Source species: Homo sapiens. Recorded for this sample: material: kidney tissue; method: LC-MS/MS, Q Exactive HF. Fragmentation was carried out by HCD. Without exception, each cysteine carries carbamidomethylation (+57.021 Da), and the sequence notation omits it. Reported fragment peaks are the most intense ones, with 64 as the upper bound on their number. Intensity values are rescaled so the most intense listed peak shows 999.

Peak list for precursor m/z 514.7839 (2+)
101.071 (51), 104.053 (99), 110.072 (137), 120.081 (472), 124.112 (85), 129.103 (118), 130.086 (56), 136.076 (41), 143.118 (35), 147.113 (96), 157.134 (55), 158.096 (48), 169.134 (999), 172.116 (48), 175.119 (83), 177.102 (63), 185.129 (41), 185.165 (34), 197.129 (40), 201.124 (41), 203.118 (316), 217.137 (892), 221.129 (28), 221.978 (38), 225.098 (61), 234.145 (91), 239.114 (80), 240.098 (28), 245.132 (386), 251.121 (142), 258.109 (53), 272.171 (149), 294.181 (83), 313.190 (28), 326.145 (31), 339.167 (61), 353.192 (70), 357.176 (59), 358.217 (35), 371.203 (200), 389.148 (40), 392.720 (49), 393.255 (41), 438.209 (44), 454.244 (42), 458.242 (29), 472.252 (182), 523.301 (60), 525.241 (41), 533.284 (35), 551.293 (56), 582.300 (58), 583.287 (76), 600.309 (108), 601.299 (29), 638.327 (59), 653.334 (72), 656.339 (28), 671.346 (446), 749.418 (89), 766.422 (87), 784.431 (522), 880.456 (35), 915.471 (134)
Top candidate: LMLAQTHSK, 0.99
Molecular formula: C44H77N13O13S
Precursor mass error: +4.7 ppm
Cleavages seen: 8 of 8
Protein: Oxysterol-binding protein 1 (OSBP, P22059)
Location: 280-288
Organism: Homo sapiens
Precursor neutral mass: 1027.553 Da
Order taken from the database: none
Labelled peaks:
101.071 51 Q immonium
104.053 99 M immonium
110.072 137 H immonium
120.081 472 n/a
124.112 85 n/a
129.103 118 y1-H2O
130.086 56 y1-NH3
136.076 41 n/a
143.118 35 n/a
147.113 96 y1
157.134 55 int. LA-CO
158.096 48 n/a
169.134 999 n/a
172.116 48 n/a
175.119 83 n/a
177.102 63 n/a
185.129 41 int. LA
185.165 34 n/a
197.129 40 n/a
201.124 41 n/a
203.118 316 n/a
217.137 892 a2
221.129 28 n/a
221.978 38 n/a
225.098 61 int. HS
234.145 91 y2
239.114 80 int. TH
240.098 28 n/a
245.132 386 b2
251.121 142 n/a
258.109 53 n/a
272.171 149 n/a
294.181 83 n/a
313.190 28 n/a
326.145 31 int. THS
339.167 61 n/a
353.192 70 y3-H2O
357.176 59 n/a
358.217 35 b3
371.203 200 y3
389.148 40 n/a
392.720 49 y7++
393.255 41 n/a
438.209 44 int. AQTH
454.244 42 y4-H2O
458.242 29 y8++
472.252 182 y4
523.301 60 n/a
525.241 41 n/a
533.284 35 n/a
551.293 56 n/a
582.300 58 y5-H2O
583.287 76 y5-NH3
600.309 108 y5
601.299 29 n/a
638.327 59 n/a
653.334 72 y6-H2O
656.339 28 n/a
671.346 446 y6
749.418 89 n/a
766.422 87 y7-H2O
784.431 522 y7
880.456 35 n/a
915.471 134 y8